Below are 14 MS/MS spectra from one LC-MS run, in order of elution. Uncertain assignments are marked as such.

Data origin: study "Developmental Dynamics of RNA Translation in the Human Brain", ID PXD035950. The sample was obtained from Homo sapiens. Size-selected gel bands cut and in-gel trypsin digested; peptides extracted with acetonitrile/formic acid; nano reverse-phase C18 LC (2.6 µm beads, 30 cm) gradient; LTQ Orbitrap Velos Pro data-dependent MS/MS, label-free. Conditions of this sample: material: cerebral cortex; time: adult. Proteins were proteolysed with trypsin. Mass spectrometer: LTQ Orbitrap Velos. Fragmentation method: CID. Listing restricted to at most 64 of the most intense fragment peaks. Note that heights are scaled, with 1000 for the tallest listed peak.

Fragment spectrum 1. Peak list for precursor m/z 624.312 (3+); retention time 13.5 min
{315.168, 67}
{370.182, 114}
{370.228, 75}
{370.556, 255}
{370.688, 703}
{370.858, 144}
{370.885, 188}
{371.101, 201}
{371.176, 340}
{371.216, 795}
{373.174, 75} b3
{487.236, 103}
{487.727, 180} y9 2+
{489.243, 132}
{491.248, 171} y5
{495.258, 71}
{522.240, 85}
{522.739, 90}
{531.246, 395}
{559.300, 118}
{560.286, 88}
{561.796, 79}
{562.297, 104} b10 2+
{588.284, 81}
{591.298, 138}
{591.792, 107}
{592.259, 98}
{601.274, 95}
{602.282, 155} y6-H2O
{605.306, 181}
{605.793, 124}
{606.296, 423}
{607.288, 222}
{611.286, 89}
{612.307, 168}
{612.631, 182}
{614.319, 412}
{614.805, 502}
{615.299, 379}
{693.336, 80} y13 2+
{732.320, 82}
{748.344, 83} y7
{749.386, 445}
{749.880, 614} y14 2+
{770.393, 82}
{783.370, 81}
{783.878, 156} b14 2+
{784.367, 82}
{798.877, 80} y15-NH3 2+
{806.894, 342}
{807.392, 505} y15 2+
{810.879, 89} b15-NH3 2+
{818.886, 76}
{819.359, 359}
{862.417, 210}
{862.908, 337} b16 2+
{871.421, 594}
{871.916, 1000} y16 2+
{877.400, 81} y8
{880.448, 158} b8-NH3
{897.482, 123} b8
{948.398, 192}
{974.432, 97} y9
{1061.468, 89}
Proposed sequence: KEDLRPSAPQ(deam)QEGEASK [0.85] / KEDLRPSAPQQ(deam)EGEASK [0.10]
Elemental formula: C77H127N23O31 | Calculated monoisotopic mass: 1869.9068 Da | Cleavages seen: 10 of 16

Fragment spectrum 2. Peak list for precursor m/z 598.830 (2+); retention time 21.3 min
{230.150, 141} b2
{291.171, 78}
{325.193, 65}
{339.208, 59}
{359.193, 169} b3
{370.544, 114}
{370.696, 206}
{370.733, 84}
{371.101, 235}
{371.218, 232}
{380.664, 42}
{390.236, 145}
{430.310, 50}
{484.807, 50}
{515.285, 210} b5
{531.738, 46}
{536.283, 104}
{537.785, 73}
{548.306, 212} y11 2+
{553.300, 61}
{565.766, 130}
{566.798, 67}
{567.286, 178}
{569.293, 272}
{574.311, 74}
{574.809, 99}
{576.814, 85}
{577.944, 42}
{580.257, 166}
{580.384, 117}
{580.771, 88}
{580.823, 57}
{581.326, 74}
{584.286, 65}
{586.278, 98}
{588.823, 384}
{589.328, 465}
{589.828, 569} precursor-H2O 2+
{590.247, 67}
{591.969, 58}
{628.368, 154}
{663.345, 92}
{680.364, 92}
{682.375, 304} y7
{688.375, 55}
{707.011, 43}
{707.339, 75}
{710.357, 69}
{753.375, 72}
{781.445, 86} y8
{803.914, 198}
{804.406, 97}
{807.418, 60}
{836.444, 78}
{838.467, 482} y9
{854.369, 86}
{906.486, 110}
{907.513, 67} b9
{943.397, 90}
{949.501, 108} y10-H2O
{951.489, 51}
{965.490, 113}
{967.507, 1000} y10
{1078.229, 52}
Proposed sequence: TKEGVVHGVATV [0.90]
Elemental formula: C52H89N15O17 | Calculated monoisotopic mass: 1195.6561 Da | Cleavages seen: 6 of 11

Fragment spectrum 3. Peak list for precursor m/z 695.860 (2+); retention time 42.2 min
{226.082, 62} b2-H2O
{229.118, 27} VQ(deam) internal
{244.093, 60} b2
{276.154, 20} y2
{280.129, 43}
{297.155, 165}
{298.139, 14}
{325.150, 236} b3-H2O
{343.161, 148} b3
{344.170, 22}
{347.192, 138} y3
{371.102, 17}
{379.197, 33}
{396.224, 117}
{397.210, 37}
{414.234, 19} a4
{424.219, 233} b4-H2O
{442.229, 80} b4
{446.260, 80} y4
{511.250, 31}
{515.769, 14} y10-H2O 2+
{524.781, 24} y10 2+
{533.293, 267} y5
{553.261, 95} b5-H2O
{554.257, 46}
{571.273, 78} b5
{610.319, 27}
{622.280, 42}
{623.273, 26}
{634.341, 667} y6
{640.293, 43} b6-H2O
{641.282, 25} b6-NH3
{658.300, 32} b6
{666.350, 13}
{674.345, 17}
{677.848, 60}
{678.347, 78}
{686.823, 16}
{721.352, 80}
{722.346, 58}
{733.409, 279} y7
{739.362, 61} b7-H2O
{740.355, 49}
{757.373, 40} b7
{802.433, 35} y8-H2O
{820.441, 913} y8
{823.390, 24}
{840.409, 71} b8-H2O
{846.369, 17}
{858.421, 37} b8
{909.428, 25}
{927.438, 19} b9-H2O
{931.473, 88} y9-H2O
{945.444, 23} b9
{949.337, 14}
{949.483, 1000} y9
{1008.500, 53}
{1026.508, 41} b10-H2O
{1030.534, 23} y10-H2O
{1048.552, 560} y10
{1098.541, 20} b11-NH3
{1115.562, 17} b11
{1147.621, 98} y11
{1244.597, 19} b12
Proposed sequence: ENVVQ(deam)SVTSVAEK [0.99]
Elemental formula: C58H99N15O24 | Calculated monoisotopic mass: 1389.6987 Da | Cleavages seen: 11 of 12

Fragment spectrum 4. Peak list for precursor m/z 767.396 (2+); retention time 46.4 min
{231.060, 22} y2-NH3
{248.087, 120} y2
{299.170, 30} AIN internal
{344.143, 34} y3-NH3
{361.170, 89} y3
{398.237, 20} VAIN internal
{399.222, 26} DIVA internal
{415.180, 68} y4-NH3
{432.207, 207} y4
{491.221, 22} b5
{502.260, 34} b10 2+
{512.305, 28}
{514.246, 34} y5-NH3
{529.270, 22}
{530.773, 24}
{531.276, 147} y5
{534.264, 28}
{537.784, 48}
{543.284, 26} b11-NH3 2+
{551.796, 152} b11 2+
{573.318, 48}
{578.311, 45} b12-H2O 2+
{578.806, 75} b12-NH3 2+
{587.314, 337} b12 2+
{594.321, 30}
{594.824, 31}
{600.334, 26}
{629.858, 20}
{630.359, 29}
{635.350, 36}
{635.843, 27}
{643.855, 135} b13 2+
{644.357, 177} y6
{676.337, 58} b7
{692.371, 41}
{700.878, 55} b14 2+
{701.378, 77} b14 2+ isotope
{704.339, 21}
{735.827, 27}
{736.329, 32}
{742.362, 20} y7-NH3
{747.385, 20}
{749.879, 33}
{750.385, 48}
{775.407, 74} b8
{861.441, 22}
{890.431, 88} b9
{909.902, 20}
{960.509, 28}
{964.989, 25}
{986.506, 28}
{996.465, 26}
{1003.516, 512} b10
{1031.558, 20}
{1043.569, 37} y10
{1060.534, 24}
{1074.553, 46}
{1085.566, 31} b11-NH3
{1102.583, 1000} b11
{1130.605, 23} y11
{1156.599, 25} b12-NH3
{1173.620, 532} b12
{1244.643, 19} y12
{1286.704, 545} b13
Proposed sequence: AAFNSGKVDIVAIND [0.99]
Elemental formula: C67H108N18O23 | Calculated monoisotopic mass: 1532.7835 Da | Cleavages seen: 11 of 14

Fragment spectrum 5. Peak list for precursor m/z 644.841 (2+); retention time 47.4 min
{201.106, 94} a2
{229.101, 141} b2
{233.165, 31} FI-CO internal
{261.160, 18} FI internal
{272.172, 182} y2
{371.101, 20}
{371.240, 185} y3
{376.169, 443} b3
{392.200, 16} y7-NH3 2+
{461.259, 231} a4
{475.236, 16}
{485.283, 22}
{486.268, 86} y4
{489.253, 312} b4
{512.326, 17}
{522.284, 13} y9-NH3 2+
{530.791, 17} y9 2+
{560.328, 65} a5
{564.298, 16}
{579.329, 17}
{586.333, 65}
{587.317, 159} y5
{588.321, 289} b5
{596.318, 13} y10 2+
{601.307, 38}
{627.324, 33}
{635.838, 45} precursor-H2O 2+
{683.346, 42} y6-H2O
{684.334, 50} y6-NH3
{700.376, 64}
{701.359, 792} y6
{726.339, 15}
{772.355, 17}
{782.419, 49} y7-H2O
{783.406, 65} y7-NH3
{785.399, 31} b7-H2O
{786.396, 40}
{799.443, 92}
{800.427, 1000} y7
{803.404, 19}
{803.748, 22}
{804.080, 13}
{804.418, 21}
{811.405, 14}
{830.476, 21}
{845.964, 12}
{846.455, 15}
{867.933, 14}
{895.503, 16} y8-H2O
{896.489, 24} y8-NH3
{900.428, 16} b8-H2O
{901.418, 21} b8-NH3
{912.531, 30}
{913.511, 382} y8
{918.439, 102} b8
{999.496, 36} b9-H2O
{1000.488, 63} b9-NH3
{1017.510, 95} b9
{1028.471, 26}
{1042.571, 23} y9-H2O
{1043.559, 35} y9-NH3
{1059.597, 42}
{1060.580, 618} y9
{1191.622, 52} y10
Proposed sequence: PMFIVNTN(deam)VPR [0.99]
Elemental formula: C58H93N15O16S | Calculated monoisotopic mass: 1287.6645 Da | Cleavages seen: 9 of 10

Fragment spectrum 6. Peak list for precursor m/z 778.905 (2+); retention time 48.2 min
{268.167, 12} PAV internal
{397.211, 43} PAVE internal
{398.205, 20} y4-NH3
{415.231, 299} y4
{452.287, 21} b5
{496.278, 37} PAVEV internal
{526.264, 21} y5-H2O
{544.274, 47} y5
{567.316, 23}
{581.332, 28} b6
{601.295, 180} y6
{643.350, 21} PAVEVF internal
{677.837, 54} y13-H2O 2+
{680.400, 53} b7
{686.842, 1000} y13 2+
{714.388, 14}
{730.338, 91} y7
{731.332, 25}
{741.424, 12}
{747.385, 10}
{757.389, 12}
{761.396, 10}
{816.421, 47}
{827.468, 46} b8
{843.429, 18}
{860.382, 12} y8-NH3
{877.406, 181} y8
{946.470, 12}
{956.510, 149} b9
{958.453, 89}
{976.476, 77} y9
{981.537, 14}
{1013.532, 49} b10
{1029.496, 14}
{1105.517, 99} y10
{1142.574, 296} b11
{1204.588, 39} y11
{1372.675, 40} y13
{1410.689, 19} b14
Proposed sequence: AIPAVEVFEGEPGNK [0.99]
Elemental formula: C70H109N17O23 | Calculated monoisotopic mass: 1555.7882 Da | Cleavages seen: 10 of 14

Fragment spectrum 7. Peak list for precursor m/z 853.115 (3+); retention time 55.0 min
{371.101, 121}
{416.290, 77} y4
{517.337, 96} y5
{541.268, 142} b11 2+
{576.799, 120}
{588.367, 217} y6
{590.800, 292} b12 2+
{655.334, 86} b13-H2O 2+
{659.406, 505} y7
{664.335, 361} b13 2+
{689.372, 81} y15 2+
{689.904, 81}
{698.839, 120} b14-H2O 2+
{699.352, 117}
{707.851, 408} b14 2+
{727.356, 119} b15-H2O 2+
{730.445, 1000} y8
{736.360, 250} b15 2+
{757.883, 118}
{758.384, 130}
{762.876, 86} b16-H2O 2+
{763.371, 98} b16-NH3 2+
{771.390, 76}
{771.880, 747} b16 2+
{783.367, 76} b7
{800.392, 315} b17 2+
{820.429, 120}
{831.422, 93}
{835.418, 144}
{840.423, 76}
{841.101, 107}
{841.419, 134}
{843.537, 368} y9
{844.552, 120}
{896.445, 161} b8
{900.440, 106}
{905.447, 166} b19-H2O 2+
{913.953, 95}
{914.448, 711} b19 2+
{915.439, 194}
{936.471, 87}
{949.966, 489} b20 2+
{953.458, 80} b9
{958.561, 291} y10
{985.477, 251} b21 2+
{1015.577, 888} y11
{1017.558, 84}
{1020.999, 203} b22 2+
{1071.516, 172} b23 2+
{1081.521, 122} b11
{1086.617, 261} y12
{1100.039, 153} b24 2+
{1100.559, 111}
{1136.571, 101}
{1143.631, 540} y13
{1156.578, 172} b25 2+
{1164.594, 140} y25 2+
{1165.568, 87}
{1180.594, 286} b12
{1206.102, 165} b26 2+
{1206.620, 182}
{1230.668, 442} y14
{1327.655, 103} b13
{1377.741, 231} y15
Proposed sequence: TKEQ(deam)ASHLGGAVFSGAGN(deam)IAAATGLVK [0.90]
Elemental formula: C111H181N31O38 | Calculated monoisotopic mass: 2556.3184 Da | Cleavages seen: 20 of 26

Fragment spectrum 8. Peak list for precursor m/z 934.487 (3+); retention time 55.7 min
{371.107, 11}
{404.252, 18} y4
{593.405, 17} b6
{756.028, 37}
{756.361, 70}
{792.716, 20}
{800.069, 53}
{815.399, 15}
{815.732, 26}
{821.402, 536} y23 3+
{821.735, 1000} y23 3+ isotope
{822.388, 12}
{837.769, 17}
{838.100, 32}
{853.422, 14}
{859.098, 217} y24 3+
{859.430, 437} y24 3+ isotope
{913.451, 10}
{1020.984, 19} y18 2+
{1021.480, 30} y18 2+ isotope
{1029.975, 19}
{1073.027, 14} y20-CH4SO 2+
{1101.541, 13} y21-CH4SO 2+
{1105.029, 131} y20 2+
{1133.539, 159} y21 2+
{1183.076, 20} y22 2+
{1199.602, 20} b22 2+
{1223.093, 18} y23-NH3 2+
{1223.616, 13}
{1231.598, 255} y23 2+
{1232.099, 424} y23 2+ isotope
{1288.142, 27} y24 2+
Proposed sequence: LILPVGPAGGN(deam)QM(ox)LEQYDKLQDGSIK [0.25] / LILPVGPAGGNQ(deam)M(ox)LEQYDKLQDGSIK [0.20] / LILPVGPAGGNQM(ox)LEQ(deam)YDKLQDGSIK [0.20] / LILPVGPAGGNQM(ox)LEQYDKLQ(deam)DGSIK [0.20]

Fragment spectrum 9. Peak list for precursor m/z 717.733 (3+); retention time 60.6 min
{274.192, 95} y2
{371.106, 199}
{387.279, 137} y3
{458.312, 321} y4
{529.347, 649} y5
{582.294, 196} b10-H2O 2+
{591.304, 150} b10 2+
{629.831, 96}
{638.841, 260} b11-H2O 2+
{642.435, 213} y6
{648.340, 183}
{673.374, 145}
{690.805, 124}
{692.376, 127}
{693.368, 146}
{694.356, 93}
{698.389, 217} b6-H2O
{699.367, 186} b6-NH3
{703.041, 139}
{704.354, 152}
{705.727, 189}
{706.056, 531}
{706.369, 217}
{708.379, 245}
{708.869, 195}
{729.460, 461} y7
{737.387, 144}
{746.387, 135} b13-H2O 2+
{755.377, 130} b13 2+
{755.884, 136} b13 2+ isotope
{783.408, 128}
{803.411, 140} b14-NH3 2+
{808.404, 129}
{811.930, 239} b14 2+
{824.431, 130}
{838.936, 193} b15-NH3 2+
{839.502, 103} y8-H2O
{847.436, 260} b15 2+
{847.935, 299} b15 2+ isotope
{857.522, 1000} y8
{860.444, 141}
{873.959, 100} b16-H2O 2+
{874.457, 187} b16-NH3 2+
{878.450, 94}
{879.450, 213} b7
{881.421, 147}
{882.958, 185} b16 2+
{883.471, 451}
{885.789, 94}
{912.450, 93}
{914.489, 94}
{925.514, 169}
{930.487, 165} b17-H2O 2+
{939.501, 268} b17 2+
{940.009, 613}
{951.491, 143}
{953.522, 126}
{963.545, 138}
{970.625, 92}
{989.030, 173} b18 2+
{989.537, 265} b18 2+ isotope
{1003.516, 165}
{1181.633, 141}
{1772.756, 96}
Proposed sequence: Q(deam)YKPVVYSNTIQSLAAIVR [0.75] / QYKPVVYSN(deam)TIQSLAAIVR [0.10]

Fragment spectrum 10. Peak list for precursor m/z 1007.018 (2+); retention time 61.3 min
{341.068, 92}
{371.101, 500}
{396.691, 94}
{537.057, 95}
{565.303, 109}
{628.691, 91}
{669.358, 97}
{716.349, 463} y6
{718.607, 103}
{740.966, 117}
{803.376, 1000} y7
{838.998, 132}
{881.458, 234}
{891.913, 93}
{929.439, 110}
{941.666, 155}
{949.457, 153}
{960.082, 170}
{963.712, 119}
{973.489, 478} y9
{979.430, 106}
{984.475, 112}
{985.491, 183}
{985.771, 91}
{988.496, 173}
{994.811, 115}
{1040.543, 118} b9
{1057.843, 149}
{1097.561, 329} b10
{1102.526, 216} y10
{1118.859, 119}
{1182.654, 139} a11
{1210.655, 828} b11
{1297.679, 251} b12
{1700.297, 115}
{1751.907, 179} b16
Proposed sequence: LVVLDEELEGISPDELKD [0.90]
Elemental formula: C88H145N19O34 | Calculated monoisotopic mass: 2012.0201 Da | Cleavages seen: 6 of 17

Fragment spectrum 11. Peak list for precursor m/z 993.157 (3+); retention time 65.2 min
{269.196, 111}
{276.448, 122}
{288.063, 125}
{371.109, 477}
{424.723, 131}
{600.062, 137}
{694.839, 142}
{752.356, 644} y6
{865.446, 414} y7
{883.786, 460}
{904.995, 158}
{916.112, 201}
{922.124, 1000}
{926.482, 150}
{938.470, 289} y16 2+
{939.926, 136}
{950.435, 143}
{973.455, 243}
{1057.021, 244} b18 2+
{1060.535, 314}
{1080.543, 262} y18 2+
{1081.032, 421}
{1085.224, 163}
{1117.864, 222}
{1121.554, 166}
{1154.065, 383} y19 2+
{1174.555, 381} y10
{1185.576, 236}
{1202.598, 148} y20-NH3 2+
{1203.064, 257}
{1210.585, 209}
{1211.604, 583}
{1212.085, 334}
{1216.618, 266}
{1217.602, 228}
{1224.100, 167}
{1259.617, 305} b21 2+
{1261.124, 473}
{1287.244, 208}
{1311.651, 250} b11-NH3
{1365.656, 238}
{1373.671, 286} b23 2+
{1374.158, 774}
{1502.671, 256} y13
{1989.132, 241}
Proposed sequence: VDDKVNFHFILFN(deam)NVDGHLYELDGR [0.50] / VDDKVNFHFILFNN(deam)VDGHLYELDGR [0.30]

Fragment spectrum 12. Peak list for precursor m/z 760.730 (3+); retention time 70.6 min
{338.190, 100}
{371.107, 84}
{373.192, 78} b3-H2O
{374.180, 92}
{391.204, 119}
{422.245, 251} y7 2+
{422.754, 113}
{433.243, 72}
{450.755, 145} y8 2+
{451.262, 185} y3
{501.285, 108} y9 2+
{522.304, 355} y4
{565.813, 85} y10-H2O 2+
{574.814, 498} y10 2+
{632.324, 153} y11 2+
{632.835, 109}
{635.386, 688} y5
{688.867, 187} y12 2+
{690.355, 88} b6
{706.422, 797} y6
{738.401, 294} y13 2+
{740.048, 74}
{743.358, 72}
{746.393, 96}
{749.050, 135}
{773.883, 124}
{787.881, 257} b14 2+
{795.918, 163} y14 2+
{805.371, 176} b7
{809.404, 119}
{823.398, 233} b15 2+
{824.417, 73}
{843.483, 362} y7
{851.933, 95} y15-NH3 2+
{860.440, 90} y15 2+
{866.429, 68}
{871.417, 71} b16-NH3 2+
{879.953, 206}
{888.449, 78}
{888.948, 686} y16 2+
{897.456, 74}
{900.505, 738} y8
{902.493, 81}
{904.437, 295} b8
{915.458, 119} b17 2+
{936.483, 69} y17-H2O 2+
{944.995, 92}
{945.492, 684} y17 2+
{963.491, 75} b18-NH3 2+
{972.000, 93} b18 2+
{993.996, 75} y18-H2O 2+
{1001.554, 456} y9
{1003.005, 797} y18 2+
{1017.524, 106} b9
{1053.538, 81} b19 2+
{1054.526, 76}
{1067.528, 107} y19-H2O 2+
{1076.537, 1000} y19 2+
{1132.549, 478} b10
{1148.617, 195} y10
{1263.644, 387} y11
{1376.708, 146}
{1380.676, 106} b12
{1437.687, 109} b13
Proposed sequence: KFDLGQ(deam)DVIDFTGHALALYR [0.99]
Elemental formula: C105H158N26O31 | Calculated monoisotopic mass: 2279.1586 Da | Cleavages seen: 19 of 19

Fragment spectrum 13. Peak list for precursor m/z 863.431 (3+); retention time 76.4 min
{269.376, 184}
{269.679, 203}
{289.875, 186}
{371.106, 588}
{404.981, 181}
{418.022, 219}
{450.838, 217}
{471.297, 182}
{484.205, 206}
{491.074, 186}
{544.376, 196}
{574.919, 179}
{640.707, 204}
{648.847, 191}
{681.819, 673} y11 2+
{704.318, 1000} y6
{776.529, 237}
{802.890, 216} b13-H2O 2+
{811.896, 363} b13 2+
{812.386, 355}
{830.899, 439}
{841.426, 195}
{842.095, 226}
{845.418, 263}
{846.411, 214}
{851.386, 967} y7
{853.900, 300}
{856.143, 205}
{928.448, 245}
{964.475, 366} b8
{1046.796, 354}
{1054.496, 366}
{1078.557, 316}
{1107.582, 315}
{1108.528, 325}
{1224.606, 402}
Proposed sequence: YPGIKFEELFPDWIFPSESER at M+2 [0.90]
Elemental formula: C124H172N26O35 | Calculated monoisotopic mass: 2585.2478 Da | Cleavages seen: 5 of 20

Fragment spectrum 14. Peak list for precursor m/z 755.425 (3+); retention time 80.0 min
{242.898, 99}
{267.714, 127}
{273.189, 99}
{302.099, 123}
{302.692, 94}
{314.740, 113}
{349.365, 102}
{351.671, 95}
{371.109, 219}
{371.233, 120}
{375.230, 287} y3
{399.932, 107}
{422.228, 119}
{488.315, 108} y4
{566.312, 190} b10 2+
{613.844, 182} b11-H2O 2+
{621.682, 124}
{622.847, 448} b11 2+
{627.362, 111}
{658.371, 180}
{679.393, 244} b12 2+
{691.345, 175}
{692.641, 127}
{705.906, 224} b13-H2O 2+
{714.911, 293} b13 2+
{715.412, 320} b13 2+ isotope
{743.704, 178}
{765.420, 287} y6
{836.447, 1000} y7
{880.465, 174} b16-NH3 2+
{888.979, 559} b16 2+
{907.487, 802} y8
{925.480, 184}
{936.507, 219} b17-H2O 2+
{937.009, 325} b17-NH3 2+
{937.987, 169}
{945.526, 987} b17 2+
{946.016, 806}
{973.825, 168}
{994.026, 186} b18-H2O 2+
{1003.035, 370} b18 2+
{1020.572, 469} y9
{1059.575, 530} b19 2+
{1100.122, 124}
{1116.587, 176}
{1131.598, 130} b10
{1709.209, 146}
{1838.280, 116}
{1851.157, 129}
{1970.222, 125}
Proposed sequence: KVDQGTLFELILAANYLDIK [0.90]
Elemental formula: C105H170N24O31 | Calculated monoisotopic mass: 2263.2464 Da | Cleavages seen: 9 of 19